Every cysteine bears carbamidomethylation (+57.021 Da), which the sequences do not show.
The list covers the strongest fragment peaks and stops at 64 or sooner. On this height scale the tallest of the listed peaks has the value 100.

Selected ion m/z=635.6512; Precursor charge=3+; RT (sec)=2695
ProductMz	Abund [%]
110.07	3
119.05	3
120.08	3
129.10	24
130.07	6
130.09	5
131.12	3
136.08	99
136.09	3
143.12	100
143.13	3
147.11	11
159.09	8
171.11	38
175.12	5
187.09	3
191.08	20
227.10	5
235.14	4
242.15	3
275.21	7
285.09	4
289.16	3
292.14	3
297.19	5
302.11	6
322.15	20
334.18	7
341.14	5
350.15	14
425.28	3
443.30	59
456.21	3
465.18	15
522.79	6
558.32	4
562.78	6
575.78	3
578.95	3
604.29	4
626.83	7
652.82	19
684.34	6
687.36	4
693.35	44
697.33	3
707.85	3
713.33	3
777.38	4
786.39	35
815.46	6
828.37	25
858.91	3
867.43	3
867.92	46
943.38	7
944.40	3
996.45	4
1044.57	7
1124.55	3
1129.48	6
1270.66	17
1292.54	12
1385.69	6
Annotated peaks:
m/z 129.10: y1-H2O
m/z 130.09: y1-NH3
m/z 136.08: imm(Y)
m/z 143.12: a2
m/z 147.11: y1
m/z 159.09: imm(W)
m/z 171.11: b2
m/z 227.10: internal-PE
m/z 275.21: y2
m/z 297.19: internal-PAK
m/z 302.11: internal-WD
m/z 322.15: internal-YW-CO
m/z 334.18: b3
m/z 350.15: internal-YW
m/z 425.28: y4-H2O
m/z 443.30: y4
m/z 456.21: internal-PETQ
m/z 465.18: internal-YWD
m/z 522.79: y9(2+)
m/z 558.32: y5
m/z 578.95: y14(3+)
m/z 626.83: y11-H2O(2+)
m/z 684.34: y12-H2O(2+)
m/z 687.36: y6
m/z 693.35: y12(2+)
m/z 777.38: y13-H2O(2+)
m/z 786.39: y13(2+)
m/z 815.46: y7
m/z 858.91: y14-H2O(2+)
m/z 867.92: y14(2+)
m/z 944.40: b8-H2O
m/z 1044.57: y9
m/z 1270.66: y11
m/z 1385.69: y12
Top hit: AVYWDPETQKEDPAKK - very strong, 99%
Modifications: none; Formula: C86H129N21O28; Monoisotopic mass: 1903.9316 Da; Error: +0.1 ppm; Share of listed intensity explained: 78%; Bonds covered: 11 of 15; Neutral mass: 1903.932 Da; Residues the ladder does not order: A1-V2, P6-E7, T8-Q9, P13-A14

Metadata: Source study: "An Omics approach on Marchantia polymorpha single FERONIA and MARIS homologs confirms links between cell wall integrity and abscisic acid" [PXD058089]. The sample under study is from Marchantia polymorpha. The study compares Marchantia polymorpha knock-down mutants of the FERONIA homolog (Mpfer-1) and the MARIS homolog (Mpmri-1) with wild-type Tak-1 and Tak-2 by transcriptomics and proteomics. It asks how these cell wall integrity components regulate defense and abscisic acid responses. Experimental condition: run type: fraction series; material: thallus with rhizoids; pooled conditions: Tak-1, Tak-2, Mpfer-1, Mpmri-1; extract: strong cation exchange fractionation; fraction: SCX fraction 7. The proteins underwent trypsin digestion. Instrument: Q Exactive Plus; fragmentation: HCD.